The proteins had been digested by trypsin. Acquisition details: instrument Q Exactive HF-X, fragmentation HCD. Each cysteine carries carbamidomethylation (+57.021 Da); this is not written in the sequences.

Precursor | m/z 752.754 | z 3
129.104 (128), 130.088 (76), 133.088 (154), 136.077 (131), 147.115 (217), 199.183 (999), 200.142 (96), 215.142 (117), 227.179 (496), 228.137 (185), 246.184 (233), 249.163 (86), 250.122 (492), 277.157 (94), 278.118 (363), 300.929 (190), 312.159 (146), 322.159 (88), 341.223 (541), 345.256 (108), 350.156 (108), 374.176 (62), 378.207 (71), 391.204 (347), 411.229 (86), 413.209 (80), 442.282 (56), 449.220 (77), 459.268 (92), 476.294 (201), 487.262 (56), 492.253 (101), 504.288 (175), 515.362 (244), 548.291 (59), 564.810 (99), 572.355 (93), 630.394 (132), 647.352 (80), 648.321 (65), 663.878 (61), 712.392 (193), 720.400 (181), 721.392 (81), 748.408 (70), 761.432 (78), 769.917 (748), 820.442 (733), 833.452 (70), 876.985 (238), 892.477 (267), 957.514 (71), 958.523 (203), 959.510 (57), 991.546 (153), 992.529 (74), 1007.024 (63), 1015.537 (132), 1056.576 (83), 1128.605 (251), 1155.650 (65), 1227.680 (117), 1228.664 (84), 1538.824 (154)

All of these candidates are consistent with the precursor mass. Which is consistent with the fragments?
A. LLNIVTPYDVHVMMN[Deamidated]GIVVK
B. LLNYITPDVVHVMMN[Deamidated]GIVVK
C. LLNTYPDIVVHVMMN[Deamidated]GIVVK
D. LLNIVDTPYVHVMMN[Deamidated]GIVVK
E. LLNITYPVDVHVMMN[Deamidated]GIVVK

The answer is B, LLNYITPDVVHVMMN[Deamidated]GIVVK.

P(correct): 99%
Explained peaks:
  147.12 y_1
  246.18 y_2
  345.26 y_3
  515.36 y_5
  630.39 y_6
  761.43 y_7
  892.48 y_8
  991.55 y_9
  1128.61 y_10
  564.81 y_10++
  1227.68 y_11
  663.88 y_12++
  721.39 y_13++
  1538.82 y_14
  769.92 y_14++
  820.44 y_15++
  876.99 y_16++
  958.52 y_17++
  1015.54 y_18++
  227.18 b_2
  341.22 b_3
  504.29 b_4
  748.41 b_13++
  129.10 y_1-H2O
  130.09 y_1-NH3
  712.39 y_13-H2O++
  1007.02 y_18-NH3++
  487.26 b_4-NH3
  199.18 a_2
  476.29 a_4
  200.14 internal-LN-CO
  215.14 internal-IT
  228.14 internal-LN
  249.16 internal-YI-CO
  250.12 internal-NY-CO
  277.16 internal-YI
  278.12 internal-NY
  312.16 internal-PDV
  378.21 internal-YIT
  391.20 internal-LNY
  411.23 internal-PDVV
  413.21 internal-TPDV
  492.25 internal-NYIT
  548.29 internal-PDVVH
  136.08 Y immonium